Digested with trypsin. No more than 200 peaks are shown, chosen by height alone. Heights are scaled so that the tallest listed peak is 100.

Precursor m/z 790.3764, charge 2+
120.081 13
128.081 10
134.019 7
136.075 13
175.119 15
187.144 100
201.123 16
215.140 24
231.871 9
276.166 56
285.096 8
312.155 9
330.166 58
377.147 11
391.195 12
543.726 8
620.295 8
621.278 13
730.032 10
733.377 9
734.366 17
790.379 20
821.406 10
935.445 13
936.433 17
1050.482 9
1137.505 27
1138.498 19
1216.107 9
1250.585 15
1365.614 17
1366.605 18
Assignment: TLDLSDNSITEN(deam)TR (confidence 99%)
Mods: deamidation on N12 | Theoretical neutral mass: 1578.7373 Da | Share of listed intensity explained: 72% | Bond coverage: 11 of 13 | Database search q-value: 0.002 | Protein match: phosphoenolpyruvate carboxykinase (ATP) (PTSG_03233, F2U4L5) | Residues: 339-352 | Organism: Salpingoeca rosetta | Precursor neutral mass: 1578.738 Da
Annotated peaks:
175.119 y1
187.144 a2
201.123 internal-LS
215.140 b2
276.166 y2
312.155 b3-H2O
330.166 b3
391.195 y3
621.278 y5
734.366 y6
790.379 precursor++
821.406 y7
935.445 y8
1050.482 y9
1137.505 y10
1250.585 y11
1365.614 y12